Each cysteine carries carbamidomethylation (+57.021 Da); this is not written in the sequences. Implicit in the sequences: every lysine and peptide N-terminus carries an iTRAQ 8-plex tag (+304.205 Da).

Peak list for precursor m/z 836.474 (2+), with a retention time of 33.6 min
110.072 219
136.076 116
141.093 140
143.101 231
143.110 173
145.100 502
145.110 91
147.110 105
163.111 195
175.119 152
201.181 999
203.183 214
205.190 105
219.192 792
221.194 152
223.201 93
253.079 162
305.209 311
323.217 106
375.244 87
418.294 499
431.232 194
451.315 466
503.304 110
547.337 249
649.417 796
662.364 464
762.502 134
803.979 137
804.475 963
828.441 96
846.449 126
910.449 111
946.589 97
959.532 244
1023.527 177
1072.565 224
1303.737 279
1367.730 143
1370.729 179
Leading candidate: LEDM(ox)TLPTK (prob. 0.99)
Modified residues: oxidation on M4; Molecular formula: C59[13C]14H126N16[15N]2O23S; Monoisotopic mass: 1670.9374 Da; Explained intensity: 44%; Bonds covered: 6 of 8; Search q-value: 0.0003; Protein match: Peptidase M28 domain-containing protein (C7M84_012066, A0A423SZU1); Species: Penaeus vannamei; Precursor neutral mass: 1670.933 Da; Order not fixed by the main ion series: M4-T5, P7-T8
Identified fragments:
110.072 219 none
136.076 116 none
141.093 140 none
143.101 231 none
143.110 173 none
145.100 502 none
145.110 91 none
147.110 105 none
163.111 195 none
175.119 152 none
201.181 999 none
203.183 214 none
205.190 105 none
219.192 792 none
221.194 152 none
223.201 93 none
253.079 162 none
305.209 311 tag ion
323.217 106 none
375.244 87 none
418.294 499 b1
431.232 194 none
451.315 466 y1
503.304 110 none
547.337 249 b2
649.417 796 y3
662.364 464 b3
762.502 134 y4
803.979 137 none
804.475 963 precursor-CH4SO^2
828.441 96 none
846.449 126 b5-CH4SO
910.449 111 b5
946.589 97 y6-CH4SO
959.532 244 b6-CH4SO
1023.527 177 b6
1072.565 224 none
1303.737 279 none
1367.730 143 none
1370.729 179 none

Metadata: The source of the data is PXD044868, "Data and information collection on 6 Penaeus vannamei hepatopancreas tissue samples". The biological material was derived from Penaeus vannamei. Sample conditions: material: hepatopancreas; treatment: white spot syndrome virus infection; time: 12 h post infection. Digestion: trypsin. Instrument = Q Exactive HF.